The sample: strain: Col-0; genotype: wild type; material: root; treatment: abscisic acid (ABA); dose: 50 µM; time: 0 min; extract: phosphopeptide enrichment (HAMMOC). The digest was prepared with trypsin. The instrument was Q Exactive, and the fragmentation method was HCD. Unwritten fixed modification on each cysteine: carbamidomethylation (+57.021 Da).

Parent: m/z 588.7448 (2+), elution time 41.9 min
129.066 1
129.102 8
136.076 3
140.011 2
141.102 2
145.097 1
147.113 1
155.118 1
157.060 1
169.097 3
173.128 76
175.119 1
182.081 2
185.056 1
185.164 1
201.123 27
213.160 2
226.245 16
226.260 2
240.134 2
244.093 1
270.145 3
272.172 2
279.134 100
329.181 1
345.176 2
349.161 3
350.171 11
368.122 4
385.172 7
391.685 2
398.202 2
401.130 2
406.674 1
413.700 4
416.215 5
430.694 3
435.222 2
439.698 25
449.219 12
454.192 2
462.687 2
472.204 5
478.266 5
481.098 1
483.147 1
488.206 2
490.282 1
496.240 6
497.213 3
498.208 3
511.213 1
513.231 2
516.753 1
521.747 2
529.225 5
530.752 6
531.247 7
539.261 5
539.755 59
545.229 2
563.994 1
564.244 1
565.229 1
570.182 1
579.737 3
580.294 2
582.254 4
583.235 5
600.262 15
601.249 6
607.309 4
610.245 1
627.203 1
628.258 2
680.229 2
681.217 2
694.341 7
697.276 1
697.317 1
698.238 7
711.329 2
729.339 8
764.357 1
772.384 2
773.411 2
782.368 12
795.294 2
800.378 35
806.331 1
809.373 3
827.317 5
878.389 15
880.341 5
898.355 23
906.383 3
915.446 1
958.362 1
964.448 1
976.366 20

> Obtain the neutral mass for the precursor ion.
A neutral mass of 1175.475 Da follows from (m/z − 1.00728) × 2.

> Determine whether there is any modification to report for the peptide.
Yes, it carries phosphorylation on S3.

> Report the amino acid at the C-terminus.
Tyrosine (Y).

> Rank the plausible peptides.
SLS(+79.97)DSEKAPY
Estimated probability: 0.99

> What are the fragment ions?
279.134 = y2, 173.128 = a2, 539.755 = prec-H3PO4(2+), 800.378 = b8-H3PO4, 201.123 = b2, 439.698 = y8-H3PO4(2+), 898.355 = b8, 976.366 = y8, 878.389 = y8-H3PO4, 449.219 = b9-H3PO4(2+), 350.171 = y3, 729.339 = b7-H3PO4, 694.341 = y6, 385.172 = b4-H3PO4, 496.240 = y9-H3PO4(2+), 601.249 = b6-H3PO4, 472.204 = b5-H3PO4, 478.266 = y4, 827.317 = b7, 880.341 = b8-H2O, 416.215 = int. SEKA, 607.309 = y5, 368.122 = b3, 136.076 = immonium Y, 270.145 = b3-H3PO4, 809.373 = y7, 579.737 = prec-H2O(2+), 169.097 = int. AP, 498.208 = b9(2+), 545.229 = y9(2+), 681.217 = b6-H2O, 345.176 = int. SEK, 182.081 = y1, 141.102 = int. AP-CO, 329.181 = int. EKA, 483.147 = b4, 570.182 = b5, 958.362 = y8-H2O

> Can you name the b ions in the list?
b2, b3, b4, b5, b7, b8 and b9.